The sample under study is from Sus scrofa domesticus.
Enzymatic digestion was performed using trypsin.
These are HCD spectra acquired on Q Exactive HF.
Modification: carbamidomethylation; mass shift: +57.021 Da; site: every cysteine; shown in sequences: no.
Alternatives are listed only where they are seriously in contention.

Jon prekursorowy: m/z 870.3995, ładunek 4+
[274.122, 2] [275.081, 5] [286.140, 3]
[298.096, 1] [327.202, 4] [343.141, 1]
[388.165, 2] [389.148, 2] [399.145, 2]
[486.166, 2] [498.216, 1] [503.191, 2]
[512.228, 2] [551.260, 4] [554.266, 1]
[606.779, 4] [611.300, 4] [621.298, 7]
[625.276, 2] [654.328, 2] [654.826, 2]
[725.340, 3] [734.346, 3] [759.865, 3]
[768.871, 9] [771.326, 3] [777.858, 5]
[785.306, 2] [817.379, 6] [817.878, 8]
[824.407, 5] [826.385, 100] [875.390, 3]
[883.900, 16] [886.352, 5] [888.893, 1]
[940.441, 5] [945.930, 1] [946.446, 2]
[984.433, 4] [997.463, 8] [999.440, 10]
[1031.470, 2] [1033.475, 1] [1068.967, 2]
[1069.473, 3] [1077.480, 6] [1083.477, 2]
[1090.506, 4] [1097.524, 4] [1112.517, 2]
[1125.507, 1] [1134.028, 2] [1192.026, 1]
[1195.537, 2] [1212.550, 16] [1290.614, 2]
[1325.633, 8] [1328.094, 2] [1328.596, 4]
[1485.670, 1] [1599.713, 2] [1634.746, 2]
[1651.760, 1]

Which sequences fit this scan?
- NVLTCHVCLDICNIDPSCSLGSWRPSFRD 99%

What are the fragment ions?
  274.122 int. CL
  275.081 int. CN
  298.096 int. CH
  327.202 b_3
  388.165 int. ICN
  389.148 int. CLD
  399.145 int. TCH
  498.216 int. TCHV
  503.191 int. DICN
  512.228 int. LTCH
  551.260 y_14³⁺
  554.266 y_9²⁺
  606.779 b_10²⁺
  621.298 y_5
  654.328 y_11²⁺
  654.826 y_11²⁺ M+1
  725.340 b_6
  734.346 y_12²⁺
  777.858 y_13²⁺
  817.379 y_14-H2O²⁺
  817.878 y_14-NH3²⁺
  824.407 b_7
  826.385 y_14²⁺
  875.390 y_15-NH3²⁺
  883.900 y_15²⁺
  940.441 y_16²⁺
  946.446 y_7-NH3
  984.433 b_8
  997.463 y_17²⁺
  1033.475 y_8-NH3
  1068.967 y_18-NH3²⁺
  1069.473 y_18-NH3²⁺ M+1
  1077.480 y_18²⁺
  1090.506 y_9-NH3
  1097.524 b_9
  1125.507 y_19-NH3²⁺
  1134.028 y_19²⁺
  1212.550 b_10
  1290.614 y_11-NH3
  1325.633 b_11
  1328.094 y_22²⁺
  1328.596 y_22²⁺ M+1
  1485.670 b_12
  1599.713 b_13
  1634.746 y_14-NH3
  1651.760 y_14

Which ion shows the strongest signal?
The annotation at m/z 826.385 is y_14²⁺, which stands for the last 14 residues (PSCSLGSWRPSFRD), charge 2+.

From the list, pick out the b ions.
b3, b6, b7, b8, b9, b10, b11, b12 and b13.

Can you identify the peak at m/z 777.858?
m/z 777.858 is identified as y_13²⁺, representing the last 13 residues (SCSLGSWRPSFRD), charge 2+.

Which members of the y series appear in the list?
y5, y9, y11, y12, y13, y14, y15, y16, y17, y18, y19 and y22.